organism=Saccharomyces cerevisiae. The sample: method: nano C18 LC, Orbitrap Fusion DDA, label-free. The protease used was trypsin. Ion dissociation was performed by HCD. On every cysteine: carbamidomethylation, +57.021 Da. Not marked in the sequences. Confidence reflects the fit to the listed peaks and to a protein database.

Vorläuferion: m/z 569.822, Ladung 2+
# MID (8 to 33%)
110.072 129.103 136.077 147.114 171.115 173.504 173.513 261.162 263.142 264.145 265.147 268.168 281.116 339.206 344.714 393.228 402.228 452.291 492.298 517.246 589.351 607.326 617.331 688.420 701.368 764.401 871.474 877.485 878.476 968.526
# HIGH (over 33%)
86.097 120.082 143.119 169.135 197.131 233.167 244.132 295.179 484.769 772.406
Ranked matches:
1. GLPVAALHVDF	very strong
Mods: none | Elemental formula: C54H83N13O14 | Bond coverage: 6 of 10 | Source protein: 5-methyltetrahydropteroyltriglutamate--homocysteine methyltransferase (MET6, P05694)
Assigned peaks:
86.097 Imm-L/I
120.082 Imm-F
169.135 int PV-CO
772.406 y7
484.769 y9²⁺
143.119 a2
197.131 int PV
871.474 y8
589.351 int PVAALH
268.168 b3
393.228 int AALH
517.246 y4
968.526 y9
110.072 Imm-H
701.368 y6
339.206 int PVAA
281.116 y2
452.291 int PVAAL
171.115 b2